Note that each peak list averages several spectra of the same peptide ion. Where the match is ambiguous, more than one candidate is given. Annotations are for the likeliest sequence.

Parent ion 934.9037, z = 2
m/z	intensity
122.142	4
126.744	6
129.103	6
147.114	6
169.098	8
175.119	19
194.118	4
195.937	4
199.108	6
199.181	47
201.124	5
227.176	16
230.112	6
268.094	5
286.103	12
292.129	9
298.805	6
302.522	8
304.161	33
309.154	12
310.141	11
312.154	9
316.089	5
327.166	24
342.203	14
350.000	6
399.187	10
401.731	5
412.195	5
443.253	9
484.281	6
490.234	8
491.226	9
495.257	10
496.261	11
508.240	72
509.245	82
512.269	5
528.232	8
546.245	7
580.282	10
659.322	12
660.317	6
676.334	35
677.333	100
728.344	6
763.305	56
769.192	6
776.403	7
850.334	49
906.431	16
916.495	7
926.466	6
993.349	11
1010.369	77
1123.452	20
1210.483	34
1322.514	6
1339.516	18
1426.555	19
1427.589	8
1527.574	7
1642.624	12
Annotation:
y1: 175.119
y2: 304.161
y6: 763.305
y7: 850.334
y8: 1010.369
y9: 1123.452
y10: 1210.483
y11: 1339.516
y12: 1426.555
y14: 1642.624
b2: 227.176
b3: 342.203
b4: 443.253
b6: 659.322
y8-NH3: 993.349
y11-NH3: 1322.514
b5-H2O: 512.269
b7-H2O: 728.344
a2: 199.181
internal SI: 201.124
b6 iso1: 660.317
ID: LIDTSESIC[Carbamidomethyl]SPSC[Carbamidomethyl]DER
Estimated probability: 0.99
PTMs: carbamidomethylation on C9 and carbamidomethylation on C13; Molecular formula: C73H121N21O32S2; Calculated monoisotopic mass: 1867.7928 Da; Bond coverage: 11 of 15

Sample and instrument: The sample under study is from Escherichia coli. Fragmented using HCD.